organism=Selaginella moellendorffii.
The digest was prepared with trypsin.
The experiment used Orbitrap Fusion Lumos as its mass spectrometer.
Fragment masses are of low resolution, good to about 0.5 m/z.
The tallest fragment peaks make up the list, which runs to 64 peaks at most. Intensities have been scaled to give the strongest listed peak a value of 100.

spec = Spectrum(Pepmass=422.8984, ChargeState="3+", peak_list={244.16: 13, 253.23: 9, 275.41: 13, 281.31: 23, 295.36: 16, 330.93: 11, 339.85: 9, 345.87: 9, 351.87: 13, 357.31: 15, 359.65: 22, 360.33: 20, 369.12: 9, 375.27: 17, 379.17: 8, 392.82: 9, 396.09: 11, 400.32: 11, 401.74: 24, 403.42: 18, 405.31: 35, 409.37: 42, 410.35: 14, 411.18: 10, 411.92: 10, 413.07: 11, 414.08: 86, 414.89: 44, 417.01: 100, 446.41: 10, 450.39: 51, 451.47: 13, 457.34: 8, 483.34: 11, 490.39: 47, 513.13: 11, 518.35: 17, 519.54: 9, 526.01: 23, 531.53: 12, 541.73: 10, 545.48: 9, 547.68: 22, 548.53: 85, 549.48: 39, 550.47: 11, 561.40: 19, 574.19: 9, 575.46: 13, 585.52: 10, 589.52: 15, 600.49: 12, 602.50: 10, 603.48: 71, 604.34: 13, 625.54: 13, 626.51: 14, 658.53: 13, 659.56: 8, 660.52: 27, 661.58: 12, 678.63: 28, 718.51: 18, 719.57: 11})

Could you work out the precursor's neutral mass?
Neutral mass: 1265.673 Da; formula: (m/z − 1.00728) × 3.

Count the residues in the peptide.
11 residues in total.

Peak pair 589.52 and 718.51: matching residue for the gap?
They sit 128.99 apart, and that matches glutamate (E) (residue mass 129.04).

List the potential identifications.
M(ox)KEIAEVFVGK
Confidence in the match: highly likely

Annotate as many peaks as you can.
275.41,y5 2+
295.36,b5 2+
339.85,y6 2+
405.31,b3
409.37,b7 2+
417.01,p-H2O 3+
450.39,y4
451.47,y4 13C
518.35,b4
589.52,b5
718.51,b6
719.57,b6 13C

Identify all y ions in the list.
y4, y5 and y6.